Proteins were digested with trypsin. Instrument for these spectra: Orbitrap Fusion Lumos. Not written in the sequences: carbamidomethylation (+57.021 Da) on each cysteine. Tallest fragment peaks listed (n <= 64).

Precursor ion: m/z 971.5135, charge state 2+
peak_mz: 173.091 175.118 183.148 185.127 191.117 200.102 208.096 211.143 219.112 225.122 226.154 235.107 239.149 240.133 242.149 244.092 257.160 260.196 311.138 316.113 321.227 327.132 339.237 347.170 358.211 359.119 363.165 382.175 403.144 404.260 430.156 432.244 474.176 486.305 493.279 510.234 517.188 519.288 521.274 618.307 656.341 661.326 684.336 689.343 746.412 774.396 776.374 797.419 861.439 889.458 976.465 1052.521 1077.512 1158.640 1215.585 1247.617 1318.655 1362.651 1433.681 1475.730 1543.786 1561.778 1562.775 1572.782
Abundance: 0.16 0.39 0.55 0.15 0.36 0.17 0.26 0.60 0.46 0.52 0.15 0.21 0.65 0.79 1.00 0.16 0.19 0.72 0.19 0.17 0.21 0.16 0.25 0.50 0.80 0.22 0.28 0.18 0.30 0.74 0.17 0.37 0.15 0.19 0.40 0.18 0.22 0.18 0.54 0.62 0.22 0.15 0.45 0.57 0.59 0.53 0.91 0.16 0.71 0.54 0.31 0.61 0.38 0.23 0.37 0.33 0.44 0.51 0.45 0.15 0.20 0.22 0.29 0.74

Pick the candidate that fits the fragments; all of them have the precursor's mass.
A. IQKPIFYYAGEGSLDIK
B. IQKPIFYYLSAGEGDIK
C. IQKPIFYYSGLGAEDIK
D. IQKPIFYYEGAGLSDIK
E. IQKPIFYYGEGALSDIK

Choice B (IQKPIFYYLSAGEGDIK).

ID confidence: 99%
Ion assignments:
mz,ion
242.149,b2
776.374,y8
358.211,int PIF
1572.782,y14
260.196,y2
618.307,y6
1052.521,y10
689.343,y7
889.458,y9
521.274,int PIFY
225.122,b2-NH3
1362.651,y12
684.336,int PIFYY
432.244,y4
1215.585,y11
339.237,int KPI
359.119,int GEGD
486.305,int KPIF
797.419,int PIFYYL
244.092,int GEG
1475.730,y13